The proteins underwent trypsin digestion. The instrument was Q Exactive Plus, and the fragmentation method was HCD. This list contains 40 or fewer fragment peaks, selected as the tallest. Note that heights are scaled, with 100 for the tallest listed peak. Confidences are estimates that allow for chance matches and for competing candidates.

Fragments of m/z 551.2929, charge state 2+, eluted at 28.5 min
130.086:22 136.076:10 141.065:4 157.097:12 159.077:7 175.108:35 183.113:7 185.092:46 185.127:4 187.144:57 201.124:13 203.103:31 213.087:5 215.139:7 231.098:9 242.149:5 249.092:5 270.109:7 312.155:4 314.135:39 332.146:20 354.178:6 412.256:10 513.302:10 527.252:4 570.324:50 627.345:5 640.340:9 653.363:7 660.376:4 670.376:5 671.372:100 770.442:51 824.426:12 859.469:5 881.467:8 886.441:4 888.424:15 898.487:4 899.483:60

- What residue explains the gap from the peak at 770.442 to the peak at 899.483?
  The interval measures 129.041 and matches glutamate (E), residue mass 129.043.

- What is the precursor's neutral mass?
  It comes to 1100.571 Da, via (m/z − 1.00728) × 2.

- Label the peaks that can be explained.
  185.127 [y1 +R[Label:13C(6)15N(4)]], 242.149 [y2 +G], 412.256 [y4 +GL], 513.302 [y5 +T], 570.324 [y6 +G], 671.372 [y7 +T], 770.442 [y8 +V], 899.483 [y9 +E], 203.103 [b2 +TT], 332.146 [b3 +E], 653.363 [y7-H2O], 881.467 [y9-H2O], 185.092 [b2-H2O], 314.135 [b3-H2O], 175.108 [a2], 141.065 [internal TG-H2O], 159.077 [internal TG], 183.113 [internal VT-H2O], 201.124 [internal VT], 213.087 [internal TE-H2O], 231.098 [internal TE]

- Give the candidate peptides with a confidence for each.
  TTEVTGTGLGR[Label:13C(6)15N(4)] (prob. 99%)

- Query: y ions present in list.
  y1, y2, y4, y5, y6, y7, y8 and y9.

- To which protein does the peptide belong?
  Protein ELYS (AHCTF1, Q8WYP5), residues 2238 to 2248.

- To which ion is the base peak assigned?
  The annotation at m/z 671.372 is y7, which stands for the last 7 residues (TGTGLGR), charge 1+.